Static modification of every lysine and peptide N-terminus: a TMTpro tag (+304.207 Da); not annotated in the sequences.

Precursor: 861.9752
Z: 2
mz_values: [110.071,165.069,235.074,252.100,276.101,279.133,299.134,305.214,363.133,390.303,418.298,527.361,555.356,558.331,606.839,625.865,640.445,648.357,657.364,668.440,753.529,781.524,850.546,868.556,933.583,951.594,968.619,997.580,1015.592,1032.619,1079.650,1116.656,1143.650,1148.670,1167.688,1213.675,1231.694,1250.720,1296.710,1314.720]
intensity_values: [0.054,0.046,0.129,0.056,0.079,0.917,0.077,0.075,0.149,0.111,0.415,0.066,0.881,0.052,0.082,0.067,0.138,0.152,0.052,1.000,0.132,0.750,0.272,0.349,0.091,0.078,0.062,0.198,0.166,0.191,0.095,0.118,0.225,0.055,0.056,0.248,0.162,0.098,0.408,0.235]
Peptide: IHLISM(ox)QSTIPY - 99%
Molecular formula: C72[13C]7H128N16[15N]2O22S | Precursor mass error: +0.7 ppm | Backbone bonds with an ion: 8 of 11 | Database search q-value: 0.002 | Protein match: Fibrinogen gamma chain (Fgg, Q8VCM7) | Protein positions: 258-269 | Termini: one end was not made by the enzyme | Residues whose order the peaks leave open: S8-I10, P11-Y12
Assignments: 279.133: y2, 418.298: b1, 555.356: b2, 668.440: b3, 781.524: b4, 868.556: b5, 1015.592: b6, 1143.650: b7, 850.546: b5-H2O, 951.594: b6-CH4SO, 997.580: b6-H2O, 1079.650: b7-CH4SO, 606.839: b8-H2O²⁺, 657.364: b9-H2O²⁺, 390.303: a1, 527.361: a2, 640.445: a3, 753.529: a4, 235.074: int SM(ox), 276.101: int M(ox)Q, 363.133: int SM(ox)Q, 110.071: immonium H, 305.214: whole tag

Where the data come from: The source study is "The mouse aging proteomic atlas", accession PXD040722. Sample: Mus musculus. Recorded for this sample: strain: C57BL/6J; genotype: wild type; mixed in run: ages 6, 15, 24 and 30 months. Proteins were digested with trypsin. The measurements were made on Orbitrap Fusion Lumos.